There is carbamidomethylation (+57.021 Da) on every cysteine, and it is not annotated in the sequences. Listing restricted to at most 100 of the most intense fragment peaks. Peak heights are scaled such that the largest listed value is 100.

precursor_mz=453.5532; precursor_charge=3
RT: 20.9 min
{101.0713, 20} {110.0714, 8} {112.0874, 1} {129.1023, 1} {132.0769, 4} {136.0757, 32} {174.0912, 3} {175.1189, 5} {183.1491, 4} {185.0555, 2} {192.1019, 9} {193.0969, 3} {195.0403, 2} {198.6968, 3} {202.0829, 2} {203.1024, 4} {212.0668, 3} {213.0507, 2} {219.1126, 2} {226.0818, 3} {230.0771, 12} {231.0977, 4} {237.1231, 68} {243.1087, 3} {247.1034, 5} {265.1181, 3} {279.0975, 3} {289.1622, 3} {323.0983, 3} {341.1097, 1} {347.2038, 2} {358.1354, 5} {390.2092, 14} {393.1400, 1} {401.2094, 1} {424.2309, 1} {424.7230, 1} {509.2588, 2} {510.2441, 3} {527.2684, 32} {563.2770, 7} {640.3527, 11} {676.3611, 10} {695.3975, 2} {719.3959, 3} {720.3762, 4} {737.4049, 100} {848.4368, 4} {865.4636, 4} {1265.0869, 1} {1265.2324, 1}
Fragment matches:
- imm Q, 101.07
- imm H, 110.07
- imm R-NH3, 112.09
- imm Y, 136.08
- y1, 175.12
- internal DN-CO, 202.08
- internal DN, 230.08
- a2, 237.12
- internal NQ, 243.11
- b2, 265.12
- internal YD, 279.10
- y2, 289.16
- internal DNQ, 358.14
- y3, 390.21
- internal YDN, 393.14
- y7-H2O^2, 424.23
- y7-NH3^2, 424.72
- y4-H2O, 509.26
- y4-NH3, 510.24
- y4, 527.27
- y5, 640.35
- y6-H2O, 719.40
- y6-NH3, 720.38
- y6, 737.40
- y7-NH3, 848.44
- y7, 865.46
Proposed peptide: TYDNQPIHTNR
Confidence: firm, 99%
Modifications: none
Formula: C57H87N19O20
Intensity explained: 81%
Measured neutral mass: 1357.638 Da

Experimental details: Sample source (organism): Schistosoma mansoni. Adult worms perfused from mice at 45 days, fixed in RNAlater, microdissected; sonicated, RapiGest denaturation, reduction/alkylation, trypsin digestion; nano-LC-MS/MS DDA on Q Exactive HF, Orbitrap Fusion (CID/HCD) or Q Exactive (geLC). Sample details: material: esophageal fragment; time: adult, 45 days after mouse infection. The peptides result from digestion with trypsin.